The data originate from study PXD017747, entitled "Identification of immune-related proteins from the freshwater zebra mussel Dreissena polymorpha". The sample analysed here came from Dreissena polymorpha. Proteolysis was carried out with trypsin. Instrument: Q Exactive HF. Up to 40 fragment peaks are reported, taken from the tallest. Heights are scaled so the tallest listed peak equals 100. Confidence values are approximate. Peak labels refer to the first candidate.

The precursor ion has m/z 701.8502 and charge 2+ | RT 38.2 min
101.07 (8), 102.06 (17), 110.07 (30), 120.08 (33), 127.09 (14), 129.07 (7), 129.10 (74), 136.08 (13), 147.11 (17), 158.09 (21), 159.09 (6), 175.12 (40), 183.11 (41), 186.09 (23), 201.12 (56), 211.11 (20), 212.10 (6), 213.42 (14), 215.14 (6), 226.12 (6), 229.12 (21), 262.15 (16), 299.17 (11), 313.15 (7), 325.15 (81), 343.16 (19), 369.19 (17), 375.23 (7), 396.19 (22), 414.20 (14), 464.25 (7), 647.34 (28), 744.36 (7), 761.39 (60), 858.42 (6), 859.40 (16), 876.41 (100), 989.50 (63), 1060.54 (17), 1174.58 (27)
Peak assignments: a(1) (102.06), y(1)-NH3 (158.09), y(1) (175.12), int(NA) (186.09), a(2) (201.12), b(2)-H2O (211.11), int(TL) (215.14), b(2) (229.12), y(2) (262.15), int(NAL) (299.17), b(3)-H2O (325.15), b(3) (343.16), y(3) (375.23), b(4)-H2O (396.19), b(4) (414.20), y(6) (647.34), y(7)-NH3 (744.36), y(7) (761.39), y(8)-NH3 (859.40), y(8) (876.41), y(9) (989.50), y(10) (1060.54), y(11) (1174.58)
Peptide call: EVNALDNGNTLSR
Est. probability: 0.99
Not ruled out: nothing close
Formula: C56H95N19O23; Monoisotopic mass: 1401.6848 Da; Precursor error: +0.7 ppm; Backbone bonds with an ion: 9 of 12; Order taken from the database: E1-V2, G8-T10